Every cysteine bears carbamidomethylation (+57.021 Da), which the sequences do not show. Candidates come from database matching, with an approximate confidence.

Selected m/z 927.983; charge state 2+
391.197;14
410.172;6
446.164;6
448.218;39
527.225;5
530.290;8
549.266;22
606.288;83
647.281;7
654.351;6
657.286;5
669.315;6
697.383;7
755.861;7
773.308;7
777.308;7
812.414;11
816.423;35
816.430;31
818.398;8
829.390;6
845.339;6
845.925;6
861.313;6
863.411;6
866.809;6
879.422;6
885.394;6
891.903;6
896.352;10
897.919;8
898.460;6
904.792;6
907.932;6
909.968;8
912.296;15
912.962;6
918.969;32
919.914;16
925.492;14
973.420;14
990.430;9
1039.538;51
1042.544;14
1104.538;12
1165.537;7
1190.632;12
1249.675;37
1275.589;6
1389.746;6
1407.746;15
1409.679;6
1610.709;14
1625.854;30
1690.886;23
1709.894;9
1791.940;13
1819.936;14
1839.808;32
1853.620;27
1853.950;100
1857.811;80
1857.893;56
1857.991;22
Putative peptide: AGTPEKLDLNPIGTGPFQ
Confidence: 99%
Modifications: none; Monoisotopic mass: 1853.9523 Da; Cleavages seen: 9 of 17; Order not fixed by the main ion series: A1-T3, P4-L7, P11-I12, P16-Q18
What each peak is: {"391.197": "y3+", "448.218": "y4+", "549.266": "y5+", "606.288": "y6+", "697.383": "b7+", "812.414": "b8+", "816.423": "y8+", "918.969": "precursor-H2O++", "925.492": "b9+", "1039.538": "b10+", "1249.675": "b12+", "1389.746": "b14-H2O+", "1407.746": "b14+", "1625.854": "y15+", "1690.886": "b17-H2O+"}

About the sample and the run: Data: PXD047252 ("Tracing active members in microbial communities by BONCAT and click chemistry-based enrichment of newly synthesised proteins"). Organisms in this study: Saccharomyces cerevisiae and Escherichia coli str. K-12 substr. W3110. Conditions of this sample: extract: newly synthesised protein eluate (amino acid-blocked streptavidin beads). Digestion enzyme: trypsin. The mass spectrometer was Bruker Daltonics timsTOF series.